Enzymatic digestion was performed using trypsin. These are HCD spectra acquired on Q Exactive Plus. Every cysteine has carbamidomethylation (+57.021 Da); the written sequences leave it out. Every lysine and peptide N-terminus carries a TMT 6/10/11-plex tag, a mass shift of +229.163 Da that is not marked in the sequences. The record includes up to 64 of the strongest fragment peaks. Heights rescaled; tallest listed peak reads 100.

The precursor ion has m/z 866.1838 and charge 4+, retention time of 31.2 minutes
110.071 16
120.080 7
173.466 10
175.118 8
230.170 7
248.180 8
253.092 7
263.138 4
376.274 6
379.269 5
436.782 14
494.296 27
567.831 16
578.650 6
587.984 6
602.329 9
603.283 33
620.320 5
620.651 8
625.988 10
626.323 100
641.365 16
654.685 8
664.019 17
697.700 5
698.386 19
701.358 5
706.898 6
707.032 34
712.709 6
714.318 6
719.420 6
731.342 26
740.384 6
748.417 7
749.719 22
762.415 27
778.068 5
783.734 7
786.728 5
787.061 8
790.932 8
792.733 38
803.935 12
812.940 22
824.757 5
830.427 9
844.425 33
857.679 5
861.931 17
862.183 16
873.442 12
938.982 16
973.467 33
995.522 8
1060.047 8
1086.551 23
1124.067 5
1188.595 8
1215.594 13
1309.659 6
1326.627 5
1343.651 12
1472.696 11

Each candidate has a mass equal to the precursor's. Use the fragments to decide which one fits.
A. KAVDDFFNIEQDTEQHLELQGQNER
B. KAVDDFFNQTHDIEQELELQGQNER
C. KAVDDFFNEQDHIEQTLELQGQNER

Choose B, KAVDDFFNQTHDIEQELELQGQNER. Count the b and y ions that match: 17 for A, 31 for B and 17 for C.

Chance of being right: 99%
Peak identities: 626.323 -> b12+++, 792.733 -> b16+++, 707.032 -> b14+++, 973.467 -> y8+, 844.425 -> y7+, 603.283 -> y5+, 762.415 -> b9++, 494.296 -> b5++, 731.342 -> y6+, 1086.551 -> y9+, 812.940 -> b10++, 749.719 -> b15+++, 698.386 -> b8++, 664.019 -> b13+++, 861.931 -> precursor-NH3++++, 938.982 -> b12++, 110.071 -> immonium H, 862.183 -> precursor-NH3++++ M+1, 641.365 -> b7++, 567.831 -> b6++, 436.782 -> b4++, 1215.594 -> y10+, 803.935 -> b10-H2O++, 1343.651 -> y11+, 873.442 -> b18+++, 1472.696 -> y12+, 830.427 -> b17+++, 175.118 -> y1+, 1060.047 -> b14++, 1188.595 -> b16++, 995.522 -> b13++, 120.080 -> immonium F, 230.170 -> whole tag, 253.092 -> int. HD, 714.318 -> y6-NH3+, 587.984 -> b11+++, 1309.659 -> b18++, 1326.627 -> y11-NH3+, 379.269 -> b3++, 1124.067 -> b15++